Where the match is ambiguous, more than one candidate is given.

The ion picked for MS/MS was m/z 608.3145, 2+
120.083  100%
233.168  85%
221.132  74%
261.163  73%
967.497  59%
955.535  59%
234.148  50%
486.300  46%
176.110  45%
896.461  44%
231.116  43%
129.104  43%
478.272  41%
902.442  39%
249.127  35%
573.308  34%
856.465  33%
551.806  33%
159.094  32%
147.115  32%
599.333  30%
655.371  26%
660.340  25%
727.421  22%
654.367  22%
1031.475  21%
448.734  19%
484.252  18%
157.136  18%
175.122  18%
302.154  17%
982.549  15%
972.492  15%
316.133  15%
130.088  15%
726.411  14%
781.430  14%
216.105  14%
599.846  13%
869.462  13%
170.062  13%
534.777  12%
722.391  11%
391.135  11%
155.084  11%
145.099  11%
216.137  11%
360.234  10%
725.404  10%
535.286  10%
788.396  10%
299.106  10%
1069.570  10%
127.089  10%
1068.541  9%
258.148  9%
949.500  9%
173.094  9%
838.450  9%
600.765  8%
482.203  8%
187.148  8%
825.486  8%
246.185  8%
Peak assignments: 120.083 Imm-F, 129.104 y1-H2O+, 130.088 y1-NH3+, 147.115 y1+, 221.132 a2+, 231.116 b2-H2O+, 249.127 b2+, 258.148 y2-H2O+, 302.154 b3-H2O+, 448.734 y8++, 484.252 y9++, 486.300 y4+, 534.777 y10++, 781.430 y7+, 896.461 y8+, 967.497 y9+, 1068.541 y10+
What it could be:
#1 FTAN(deam)GTHPLEK [0.99]
PTMs: deamidation on N4; Formula: C54H82N14O18; Share of listed intensity explained: 37%; Cleavages seen: 6 of 10; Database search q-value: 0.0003; Neutral mass: 1214.614 Da; Residues whose order the peaks leave open: G5-H7, P8-E10

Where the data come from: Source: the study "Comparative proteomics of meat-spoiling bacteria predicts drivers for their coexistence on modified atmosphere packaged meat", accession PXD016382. The sample: material: bacterial cells; medium: meat simulation medium; time: exponential growth phase. Cleavage enzyme: trypsin. Instrument = Q Exactive HF-X; fragmentation = HCD.